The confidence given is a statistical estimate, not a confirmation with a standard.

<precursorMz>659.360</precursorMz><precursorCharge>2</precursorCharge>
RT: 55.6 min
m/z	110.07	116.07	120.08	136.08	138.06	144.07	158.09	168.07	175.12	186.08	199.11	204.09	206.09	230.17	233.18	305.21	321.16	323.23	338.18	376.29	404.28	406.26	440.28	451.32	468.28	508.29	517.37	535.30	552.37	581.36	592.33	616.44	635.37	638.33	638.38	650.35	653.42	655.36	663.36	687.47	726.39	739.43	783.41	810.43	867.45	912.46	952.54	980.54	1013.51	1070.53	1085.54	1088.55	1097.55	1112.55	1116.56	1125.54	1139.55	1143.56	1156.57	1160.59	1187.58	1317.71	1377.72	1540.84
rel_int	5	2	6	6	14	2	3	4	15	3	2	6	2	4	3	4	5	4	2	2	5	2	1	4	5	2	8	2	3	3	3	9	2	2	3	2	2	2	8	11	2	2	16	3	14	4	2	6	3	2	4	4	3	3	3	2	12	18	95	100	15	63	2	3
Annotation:
175.12	y(1) +R
338.18	y(2) +Y
508.29	y(4) +GL
655.36	y(5) +F
726.39	y(6) +A
783.41	y(7) +G
912.46	y(8) +E
406.26	b(1) +[TMTpro]-T
535.30	b(2) +E
592.33	b(3) +G
663.36	b(4) +A
810.43	b(5) +F
867.45	b(6) +G
980.54	b(7) +L
158.09	y(1)-NH3
321.16	y(2)-NH3
638.33	y(5)-NH3
635.37	a(4)
952.54	a(7)
650.35	prec-H2O++
1317.71	prec
120.08	Imm-F
136.08	Imm-Y
305.21	intact tag
Peptide call: [TMTpro]-TEGAFGLYR [very high, 99%]
Mods: a TMTpro tag on the N-terminus; Theoretical neutral mass: 1316.7049 Da; Bonds covered: 8 of 8; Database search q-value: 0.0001; Observed mass: 1316.705 Da; Residues whose order the peaks leave open: none

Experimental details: The sample derives from Rattus norvegicus. Recorded for this sample: material: hippocampus; time: aged (70 weeks old at start); tmt mix: ethanol gavage and water gavage rats; fraction: 3. Protease used: trypsin. For these measurements the instrument was Q Exactive HF.